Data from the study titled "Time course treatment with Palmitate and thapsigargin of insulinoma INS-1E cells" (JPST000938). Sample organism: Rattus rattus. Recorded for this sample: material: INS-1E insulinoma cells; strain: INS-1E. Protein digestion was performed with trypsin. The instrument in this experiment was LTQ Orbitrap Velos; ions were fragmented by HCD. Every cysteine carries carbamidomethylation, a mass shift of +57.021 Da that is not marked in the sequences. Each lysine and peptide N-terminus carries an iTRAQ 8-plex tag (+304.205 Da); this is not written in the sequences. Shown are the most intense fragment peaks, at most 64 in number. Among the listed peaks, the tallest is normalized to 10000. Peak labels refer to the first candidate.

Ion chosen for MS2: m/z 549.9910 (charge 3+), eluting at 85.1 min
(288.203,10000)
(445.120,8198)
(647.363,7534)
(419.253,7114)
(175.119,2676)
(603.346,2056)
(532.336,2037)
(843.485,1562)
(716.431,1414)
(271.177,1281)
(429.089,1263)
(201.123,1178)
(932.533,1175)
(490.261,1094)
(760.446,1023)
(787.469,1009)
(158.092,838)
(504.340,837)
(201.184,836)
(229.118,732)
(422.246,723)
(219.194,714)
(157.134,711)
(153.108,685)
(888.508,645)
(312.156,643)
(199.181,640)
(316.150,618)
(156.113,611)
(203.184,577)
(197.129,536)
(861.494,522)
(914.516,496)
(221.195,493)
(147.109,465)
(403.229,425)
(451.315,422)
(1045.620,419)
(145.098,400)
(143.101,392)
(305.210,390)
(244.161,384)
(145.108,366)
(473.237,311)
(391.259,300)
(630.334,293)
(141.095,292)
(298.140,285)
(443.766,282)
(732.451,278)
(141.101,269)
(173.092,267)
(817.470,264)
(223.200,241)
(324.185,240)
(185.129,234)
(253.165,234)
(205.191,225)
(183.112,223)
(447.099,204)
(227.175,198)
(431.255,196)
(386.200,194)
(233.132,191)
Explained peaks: 145.098 [internal TA-CO]; 157.134 [internal AI-CO]; 158.092 [y1-NH3]; 173.092 [internal TA]; 175.119 [y1]; 183.112 [internal IS-H2O]; 185.129 [internal AI]; 199.181 [internal II-CO]; 201.123 [internal IS]; 227.175 [internal II]; 229.118 [internal ID]; 271.177 [y2-NH3]; 288.203 [y2]; 298.140 [internal ISD-H2O]; 305.210 [intact tag]; 316.150 [internal ISD]; 386.200 [y3-NH3]; 391.259 [a1]; 403.229 [y3]; 419.253 [b1]; 473.237 [y4-NH3]; 490.261 [y4]; 504.340 [a2]; 532.336 [b2]; 603.346 [y5]; 630.334 [b3-NH3]; 647.363 [b3]; 716.431 [y6]; 732.451 [a4]; 760.446 [b4]; 787.469 [y7]; 843.485 [b5-H2O]; 861.494 [b5]; 888.508 [y8]; 914.516 [b6-H2O]; 932.533 [b6]; 1045.620 [b7]
Call: NIDLTAIISDLR
P(correct): 0.99
Next best: none in contention
Molecular formula: C65[13C]7H126N19[15N]O23; Calculated monoisotopic mass: 1646.9510 Da; Mass error: +0.1 ppm; Matched intensity: 72%